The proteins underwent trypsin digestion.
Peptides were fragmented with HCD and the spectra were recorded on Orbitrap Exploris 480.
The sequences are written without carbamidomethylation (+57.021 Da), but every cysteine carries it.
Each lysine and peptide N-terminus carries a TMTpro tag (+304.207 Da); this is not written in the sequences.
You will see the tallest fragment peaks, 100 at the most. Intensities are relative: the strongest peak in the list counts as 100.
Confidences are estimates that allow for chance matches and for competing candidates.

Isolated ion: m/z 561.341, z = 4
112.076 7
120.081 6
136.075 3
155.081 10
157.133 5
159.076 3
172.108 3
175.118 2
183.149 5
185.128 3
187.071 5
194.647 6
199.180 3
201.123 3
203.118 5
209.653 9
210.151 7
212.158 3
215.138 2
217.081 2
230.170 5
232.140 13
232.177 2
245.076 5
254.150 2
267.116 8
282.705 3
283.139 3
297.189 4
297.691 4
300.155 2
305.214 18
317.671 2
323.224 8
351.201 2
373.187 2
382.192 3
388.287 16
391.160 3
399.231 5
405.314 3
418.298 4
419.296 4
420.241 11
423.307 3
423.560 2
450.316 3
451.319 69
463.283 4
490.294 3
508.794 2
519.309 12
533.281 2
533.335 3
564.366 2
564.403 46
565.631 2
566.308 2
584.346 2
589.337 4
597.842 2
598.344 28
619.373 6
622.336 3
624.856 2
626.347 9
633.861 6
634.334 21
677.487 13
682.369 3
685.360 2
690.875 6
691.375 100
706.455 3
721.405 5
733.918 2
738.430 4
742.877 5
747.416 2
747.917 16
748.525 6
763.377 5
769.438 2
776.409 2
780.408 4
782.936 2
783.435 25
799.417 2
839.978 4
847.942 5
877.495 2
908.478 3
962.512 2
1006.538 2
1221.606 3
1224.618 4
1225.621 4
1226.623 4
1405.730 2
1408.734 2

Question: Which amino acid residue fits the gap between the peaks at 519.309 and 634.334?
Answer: A gap of 115.025 fits aspartate (D), residue mass 115.027.

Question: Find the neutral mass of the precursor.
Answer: Evaluating 4 × (m/z − 1.00728) gives 2241.335 Da.

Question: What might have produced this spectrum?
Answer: DVDEKADIALIK (almost certain)

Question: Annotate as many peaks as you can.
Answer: 691.375 (b(7)(2+)); 451.319 (y(1)); 564.403 (y(2)); 598.344 (b(5)(2+)); 783.435 (b(9)(2+)); 634.334 (b(3)); 305.214 (whole tag); 747.917 (b(8)(2+)); 677.487 (y(3)); 519.309 (b(2)); 420.241 (b(1)); 748.525 (y(4)); 633.861 (b(6)(2+)); 619.373 (internal KAD); 245.076 (internal DE); 763.377 (b(4)); 157.133 (internal IA-28); 187.071 (internal AD); 589.337 (b(5)-18(2+)); 839.978 (b(10)(2+)); 682.369 (b(7)-18(2+)); 282.705 (y(2)(2+)); 185.128 (internal IA); 159.076 (internal AD-28); 300.155 (internal ADI); 217.081 (internal DE-28); 624.856 (b(6)-18(2+))

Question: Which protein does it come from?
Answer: Serine protease HTRA1 (HTRA1, Q92743), residues 244 to 255.

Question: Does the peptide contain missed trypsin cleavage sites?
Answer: Cleavage was missed after K5, for a total of 1.

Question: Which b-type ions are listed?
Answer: b1, b2, b3, b4, b5, b6, b7, b8, b9 and b10.

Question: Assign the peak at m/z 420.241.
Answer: The ion at m/z 420.241 is b(1), corresponding to the first residue (D), charge 1+.